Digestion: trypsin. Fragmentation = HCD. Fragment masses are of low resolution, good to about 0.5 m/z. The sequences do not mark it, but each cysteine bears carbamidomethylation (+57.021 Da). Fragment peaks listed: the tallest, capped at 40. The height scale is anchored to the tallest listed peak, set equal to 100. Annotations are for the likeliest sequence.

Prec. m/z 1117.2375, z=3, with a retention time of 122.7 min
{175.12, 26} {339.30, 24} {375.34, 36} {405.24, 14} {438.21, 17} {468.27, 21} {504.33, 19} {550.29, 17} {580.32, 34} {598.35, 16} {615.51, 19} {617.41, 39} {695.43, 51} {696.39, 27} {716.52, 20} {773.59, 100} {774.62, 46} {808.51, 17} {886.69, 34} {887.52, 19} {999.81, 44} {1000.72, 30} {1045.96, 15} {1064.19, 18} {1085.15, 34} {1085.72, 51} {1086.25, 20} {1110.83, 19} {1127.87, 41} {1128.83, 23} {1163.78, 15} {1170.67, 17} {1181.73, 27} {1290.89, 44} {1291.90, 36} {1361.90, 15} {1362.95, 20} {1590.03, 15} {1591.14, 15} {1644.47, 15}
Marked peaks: 175.12 y1, 375.34 y3, 468.27 b5-H2O, 504.33 y4, 617.41 y5, 716.52 y6, 773.59 y7, 774.62 y7 M+1, 886.69 y8, 887.52 y8 M+1, 999.81 y9, 1000.72 y9 M+1, 1085.15 y20^2+, 1110.83 y10-NH3 or b10, 1127.87 y10, 1128.83 y10 M+1, 1163.78 b11-H2O, 1181.73 b11, 1290.89 y11, 1291.90 y11 M+1, 1361.90 y12, 1590.03 y14, 1591.14 y14 M+1
Sequence: STSPLQEFYGAPPDQAADLAYQLLGVLESLR
Confidence: 90%
PTMs: none
Formula: C151H233N37O49
Monoisotopic mass: 3348.6878 Da
Precursor error: +0.9 ppm
Share of listed intensity explained: 65%
Backbone bonds with an ion: 13 of 30
Termini: one end was not made by the enzyme
Stretches of unproven order: S1-A11, P12-A17, D18-L19, S29-L30